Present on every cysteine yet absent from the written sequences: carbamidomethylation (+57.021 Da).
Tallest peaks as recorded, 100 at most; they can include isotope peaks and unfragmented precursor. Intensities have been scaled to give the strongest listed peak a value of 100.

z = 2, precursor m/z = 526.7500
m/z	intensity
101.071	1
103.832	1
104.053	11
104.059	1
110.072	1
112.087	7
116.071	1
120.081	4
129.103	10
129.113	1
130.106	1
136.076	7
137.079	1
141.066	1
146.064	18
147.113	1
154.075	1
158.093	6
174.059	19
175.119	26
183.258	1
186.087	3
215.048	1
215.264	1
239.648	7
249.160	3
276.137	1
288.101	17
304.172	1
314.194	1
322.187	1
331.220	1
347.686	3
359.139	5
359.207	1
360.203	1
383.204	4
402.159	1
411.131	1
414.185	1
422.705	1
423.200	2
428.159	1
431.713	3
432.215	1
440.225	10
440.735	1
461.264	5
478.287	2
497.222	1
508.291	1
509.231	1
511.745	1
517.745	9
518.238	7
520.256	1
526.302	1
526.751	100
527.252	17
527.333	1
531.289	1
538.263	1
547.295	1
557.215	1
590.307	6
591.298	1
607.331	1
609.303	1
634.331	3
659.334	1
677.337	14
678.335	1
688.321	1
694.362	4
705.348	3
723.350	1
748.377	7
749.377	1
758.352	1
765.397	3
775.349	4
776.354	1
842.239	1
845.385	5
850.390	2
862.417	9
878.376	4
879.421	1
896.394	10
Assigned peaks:
526.75	prec++
175.12	y1
174.06	b1
146.06	a1
288.10	b2
527.25	prec++ isotope
677.34	y5-NH3
104.05	Imm-M
440.23	y7++
862.42	y7-NH3
517.75	prec-H2O++
748.38	y6-NH3
112.09	Imm-R-NH3
518.24	prec-NH3++
590.31	y4-NH3
158.09	y1-NH3
461.26	y3-NH3
359.14	b3
383.20	y6++
120.08	Imm-F
878.38	b7
694.36	y5
431.71	y7-NH3++
186.09	internal NA
347.69	y5++
765.40	y6
478.29	y3
850.39	a7
520.26	internal SEFR
304.17	y4++
129.11	Imm-R
428.16	b4-H2O
314.19	y2-NH3
607.33	y4
678.34	y5-NH3 isotope
432.22	y7-NH3++ isotope
331.22	y2
402.16	internal NASE
749.38	y6-NH3 isotope
Best candidate: [Acetyl]-MNASEFRR (99%)
Calculated monoisotopic mass: 1051.4869 Da
Matched intensity: 79%
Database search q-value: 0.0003
Protein match: Aromatic-L-amino-acid decarboxylase (DDC, P20711)
Location: 1-8
Organism: Homo sapiens
Neutral mass: 1051.485 Da

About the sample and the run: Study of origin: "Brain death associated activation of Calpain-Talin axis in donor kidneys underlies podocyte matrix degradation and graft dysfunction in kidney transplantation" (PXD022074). Sampled organism(s): Homo sapiens. Sample conditions: run type: fraction series; material: kidney cortex biopsy, pooled; fraction: gel slice 14. Enzymatic digestion was performed using trypsin. Data acquired on Q Exactive HF.